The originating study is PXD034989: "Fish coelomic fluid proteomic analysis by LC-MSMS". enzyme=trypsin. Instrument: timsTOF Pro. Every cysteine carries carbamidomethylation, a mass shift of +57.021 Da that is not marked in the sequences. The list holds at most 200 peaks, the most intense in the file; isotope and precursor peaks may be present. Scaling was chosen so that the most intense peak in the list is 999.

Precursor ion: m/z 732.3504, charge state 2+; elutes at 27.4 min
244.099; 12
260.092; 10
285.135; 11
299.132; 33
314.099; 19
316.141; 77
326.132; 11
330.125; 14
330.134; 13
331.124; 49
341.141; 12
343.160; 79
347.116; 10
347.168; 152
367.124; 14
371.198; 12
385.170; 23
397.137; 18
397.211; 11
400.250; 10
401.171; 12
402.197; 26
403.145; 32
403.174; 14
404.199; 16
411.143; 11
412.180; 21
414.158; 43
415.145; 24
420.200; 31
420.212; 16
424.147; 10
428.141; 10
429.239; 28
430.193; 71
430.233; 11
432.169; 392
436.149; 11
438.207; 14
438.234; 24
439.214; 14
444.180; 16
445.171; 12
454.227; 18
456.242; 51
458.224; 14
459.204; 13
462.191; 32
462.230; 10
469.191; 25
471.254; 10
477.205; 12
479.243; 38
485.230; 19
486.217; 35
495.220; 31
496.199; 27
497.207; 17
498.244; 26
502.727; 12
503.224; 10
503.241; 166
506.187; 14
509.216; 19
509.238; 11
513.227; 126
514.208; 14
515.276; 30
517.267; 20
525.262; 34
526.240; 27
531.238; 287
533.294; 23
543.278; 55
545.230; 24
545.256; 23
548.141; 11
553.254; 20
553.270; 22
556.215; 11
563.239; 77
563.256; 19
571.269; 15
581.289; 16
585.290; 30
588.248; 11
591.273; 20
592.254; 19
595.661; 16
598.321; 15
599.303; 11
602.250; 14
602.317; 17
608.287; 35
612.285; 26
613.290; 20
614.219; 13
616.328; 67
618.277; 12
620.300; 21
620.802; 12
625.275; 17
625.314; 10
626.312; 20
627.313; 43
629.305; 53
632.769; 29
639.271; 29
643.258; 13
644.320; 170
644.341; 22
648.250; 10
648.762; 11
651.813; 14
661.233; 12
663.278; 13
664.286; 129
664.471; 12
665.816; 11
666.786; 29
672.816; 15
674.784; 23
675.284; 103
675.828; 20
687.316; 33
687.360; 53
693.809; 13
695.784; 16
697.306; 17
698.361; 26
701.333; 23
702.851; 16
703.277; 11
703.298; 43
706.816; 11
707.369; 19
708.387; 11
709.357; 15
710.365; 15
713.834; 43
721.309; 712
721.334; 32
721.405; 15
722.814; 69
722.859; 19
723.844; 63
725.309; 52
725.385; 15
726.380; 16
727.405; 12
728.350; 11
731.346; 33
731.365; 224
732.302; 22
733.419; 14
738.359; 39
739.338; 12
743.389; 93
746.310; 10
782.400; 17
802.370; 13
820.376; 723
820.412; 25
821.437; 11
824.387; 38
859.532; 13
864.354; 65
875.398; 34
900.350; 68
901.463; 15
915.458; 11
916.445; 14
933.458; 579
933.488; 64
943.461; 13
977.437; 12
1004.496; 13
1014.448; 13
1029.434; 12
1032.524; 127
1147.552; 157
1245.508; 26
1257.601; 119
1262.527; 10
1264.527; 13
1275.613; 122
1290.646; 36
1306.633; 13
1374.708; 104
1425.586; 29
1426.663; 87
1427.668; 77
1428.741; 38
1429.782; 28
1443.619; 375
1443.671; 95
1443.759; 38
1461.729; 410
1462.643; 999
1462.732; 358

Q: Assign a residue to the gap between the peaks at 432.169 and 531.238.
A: That is a gap of 99.069, so it matches valine (V) (residue mass 99.068).

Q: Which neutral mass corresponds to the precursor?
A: With 1.00728 as the proton mass, (m/z − 1.00728) × 2 = 1462.686 Da.

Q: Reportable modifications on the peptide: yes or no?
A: No, none to report.

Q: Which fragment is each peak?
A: y3 +GDR (347.168), y4 +D (462.191), y5 +T (563.239), y6 +T (664.286), y7 +G (721.309), y8 +V (820.376), y9 +I (933.458), y10 +V (1032.524), y11 +D (1147.552), y12 +Q (1275.613), b4 (432.169), b5 +V (531.238), b6 +I (644.320), b7 +V (743.389), b9 +GT (901.463), y3-NH3 (330.134), y4-H2O (444.180), y4-NH3 (445.171), y5-H2O (545.230), y7-H2O (703.298), y8-H2O (802.370), y9-H2O++ (458.224), y12-H2O (1257.601), y12-H2O++ (629.305), y13-H2O++ (672.816), b3-H2O (299.132), b4-H2O (414.158), b4-NH3 (415.145), b5-H2O (513.227), b5-NH3 (514.208), b6-H2O (626.312), b7-H2O (725.385), b8-H2O (782.400), a5 (503.241), a6 (616.328), int(SQD) (331.124), int(QDV) (343.160), int(SQDV) (430.193), int(QDVI) (456.242)

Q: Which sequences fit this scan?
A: TSQDVIVGTTDGDR, probability 99%

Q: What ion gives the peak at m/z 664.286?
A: mz=664.286; ion=y6; description=the last 6 residues (TTDGDR), charge 1+